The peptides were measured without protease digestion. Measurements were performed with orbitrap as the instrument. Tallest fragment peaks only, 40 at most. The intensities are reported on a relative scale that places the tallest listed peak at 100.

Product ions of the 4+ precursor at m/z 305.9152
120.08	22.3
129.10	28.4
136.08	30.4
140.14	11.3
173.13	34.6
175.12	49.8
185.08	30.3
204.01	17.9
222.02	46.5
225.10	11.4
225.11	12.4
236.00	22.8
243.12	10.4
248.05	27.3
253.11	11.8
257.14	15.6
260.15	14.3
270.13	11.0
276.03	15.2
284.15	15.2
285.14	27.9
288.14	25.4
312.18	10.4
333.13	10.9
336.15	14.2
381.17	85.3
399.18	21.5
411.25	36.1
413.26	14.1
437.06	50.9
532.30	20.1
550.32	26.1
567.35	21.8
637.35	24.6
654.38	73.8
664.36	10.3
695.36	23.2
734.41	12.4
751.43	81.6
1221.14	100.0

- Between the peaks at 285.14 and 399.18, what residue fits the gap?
  A difference of 114.04 is observed; it matches asparagine (N), residue mass 114.04.

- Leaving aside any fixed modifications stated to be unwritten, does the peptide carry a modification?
  No, none.

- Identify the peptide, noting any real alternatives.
  HFNAPSHVRR (99%)

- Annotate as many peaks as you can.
  y1 +R at 175.12 | y4 +HVR at 567.35 | y5 +S at 654.38 | y6 +P at 751.43 | b2 +HF at 285.14 | b3 +N at 399.18 | y3-NH3 at 413.26 | y4-NH3 at 550.32 | y5-NH3 at 637.35 | y6-NH3 at 734.41 | b3-H2O at 381.17 | a2 at 257.14 | internal SH at 225.10 | immonium F at 120.08

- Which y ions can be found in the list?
  y1, y4, y5 and y6.

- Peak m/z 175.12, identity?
  The peak at m/z 175.12 belongs to y1, i.e. the last residue (R), charge 1+.

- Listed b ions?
  b2 and b3.

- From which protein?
  Ribosomal protein uL24-like (RPL26L1, Q9UNX3), residues 18 to 27.